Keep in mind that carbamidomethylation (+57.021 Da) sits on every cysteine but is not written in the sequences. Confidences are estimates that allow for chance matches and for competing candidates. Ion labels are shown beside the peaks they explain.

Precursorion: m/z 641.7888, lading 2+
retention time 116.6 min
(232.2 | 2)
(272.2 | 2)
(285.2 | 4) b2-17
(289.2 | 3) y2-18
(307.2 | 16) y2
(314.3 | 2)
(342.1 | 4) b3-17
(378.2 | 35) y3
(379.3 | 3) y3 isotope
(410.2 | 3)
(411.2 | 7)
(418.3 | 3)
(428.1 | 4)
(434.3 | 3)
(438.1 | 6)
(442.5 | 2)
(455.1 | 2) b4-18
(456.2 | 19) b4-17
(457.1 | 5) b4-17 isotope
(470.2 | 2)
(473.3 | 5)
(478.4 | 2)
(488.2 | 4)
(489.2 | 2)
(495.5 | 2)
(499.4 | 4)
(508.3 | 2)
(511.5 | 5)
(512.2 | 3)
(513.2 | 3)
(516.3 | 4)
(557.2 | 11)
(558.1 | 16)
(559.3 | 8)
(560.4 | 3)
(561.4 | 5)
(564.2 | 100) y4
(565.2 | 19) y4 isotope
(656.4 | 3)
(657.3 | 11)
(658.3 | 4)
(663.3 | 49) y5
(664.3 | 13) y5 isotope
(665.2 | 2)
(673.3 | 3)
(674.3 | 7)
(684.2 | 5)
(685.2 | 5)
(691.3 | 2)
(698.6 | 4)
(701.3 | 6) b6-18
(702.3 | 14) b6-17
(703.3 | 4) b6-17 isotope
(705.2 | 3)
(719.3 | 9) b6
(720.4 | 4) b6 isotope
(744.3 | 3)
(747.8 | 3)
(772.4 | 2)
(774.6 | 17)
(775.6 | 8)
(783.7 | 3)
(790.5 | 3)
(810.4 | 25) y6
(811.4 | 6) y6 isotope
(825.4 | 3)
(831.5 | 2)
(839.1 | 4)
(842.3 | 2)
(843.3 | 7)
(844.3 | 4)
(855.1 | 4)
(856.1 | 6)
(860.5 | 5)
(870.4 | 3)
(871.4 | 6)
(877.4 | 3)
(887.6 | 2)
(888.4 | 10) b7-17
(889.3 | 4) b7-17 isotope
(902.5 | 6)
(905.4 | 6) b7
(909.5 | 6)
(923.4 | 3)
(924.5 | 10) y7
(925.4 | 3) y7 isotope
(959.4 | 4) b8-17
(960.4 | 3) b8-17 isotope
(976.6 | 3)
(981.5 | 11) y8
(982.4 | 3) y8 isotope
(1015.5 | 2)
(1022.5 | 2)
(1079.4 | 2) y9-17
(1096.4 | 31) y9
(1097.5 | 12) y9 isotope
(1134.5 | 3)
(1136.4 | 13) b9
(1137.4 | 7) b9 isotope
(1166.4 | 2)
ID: WN[+0.9840]GNFVWACK, probability 99%
Mods: deamidation on N2
Molecular formula: C60H79N15O15S
Mass error: +2.3 ppm
Intensity explained: 62%
Cleavages seen: 9 of 9
Residues the ladder does not order: none

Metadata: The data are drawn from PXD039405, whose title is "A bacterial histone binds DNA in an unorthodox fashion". Proteins were proteolysed with trypsin. Fragmentation technique: CID. The fragment scans are low resolution (about ±0.5 m/z).